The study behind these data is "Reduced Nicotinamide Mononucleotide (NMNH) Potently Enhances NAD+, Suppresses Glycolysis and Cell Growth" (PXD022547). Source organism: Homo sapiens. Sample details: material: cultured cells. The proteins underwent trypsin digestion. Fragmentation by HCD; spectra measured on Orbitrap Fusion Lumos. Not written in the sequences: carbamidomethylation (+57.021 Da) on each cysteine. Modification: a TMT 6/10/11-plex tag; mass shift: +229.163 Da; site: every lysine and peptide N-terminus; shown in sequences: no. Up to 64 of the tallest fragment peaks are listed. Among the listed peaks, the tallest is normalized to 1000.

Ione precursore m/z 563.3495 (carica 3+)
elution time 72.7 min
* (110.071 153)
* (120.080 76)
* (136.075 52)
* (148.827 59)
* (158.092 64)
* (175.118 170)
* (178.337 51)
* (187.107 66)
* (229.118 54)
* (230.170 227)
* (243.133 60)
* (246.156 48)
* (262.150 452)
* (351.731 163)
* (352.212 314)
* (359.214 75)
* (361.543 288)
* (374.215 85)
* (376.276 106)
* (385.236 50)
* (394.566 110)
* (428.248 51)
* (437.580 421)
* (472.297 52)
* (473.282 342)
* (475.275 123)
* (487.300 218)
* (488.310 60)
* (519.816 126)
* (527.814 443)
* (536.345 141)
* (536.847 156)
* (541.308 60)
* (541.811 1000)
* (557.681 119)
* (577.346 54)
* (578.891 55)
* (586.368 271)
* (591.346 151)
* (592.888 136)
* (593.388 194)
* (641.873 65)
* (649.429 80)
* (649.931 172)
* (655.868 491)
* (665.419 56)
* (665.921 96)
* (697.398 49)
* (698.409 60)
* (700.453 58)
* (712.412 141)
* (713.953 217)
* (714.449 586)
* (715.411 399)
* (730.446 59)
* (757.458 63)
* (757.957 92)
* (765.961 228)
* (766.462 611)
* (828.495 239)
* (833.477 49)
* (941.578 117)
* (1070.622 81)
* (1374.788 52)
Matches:
  ELLEKLIESR (highly likely, 90%)
Modifications: only the fixed ones; Explained intensity: 21%; Bonds covered: 7 of 9; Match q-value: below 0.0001; Protein: Thimet oligopeptidase (THOP1, P52888); Precursor neutral mass: 1687.027 Da
Matched peaks:
m/z 262.150: y2
m/z 230.170: tag ion
m/z 713.953: b8^2+
m/z 593.388: b6^2+ isotope
m/z 175.118: y1
m/z 536.847: b5^2+ isotope
m/z 536.345: b5^2+
m/z 592.888: b6^2+
m/z 557.681: p-NH3^3+
m/z 757.957: b9^2+ isotope
m/z 649.429: b7^2+
m/z 359.214: b1
m/z 158.092: y1-NH3
m/z 757.458: b9^2+
m/z 665.419: y9^2+
m/z 472.297: b2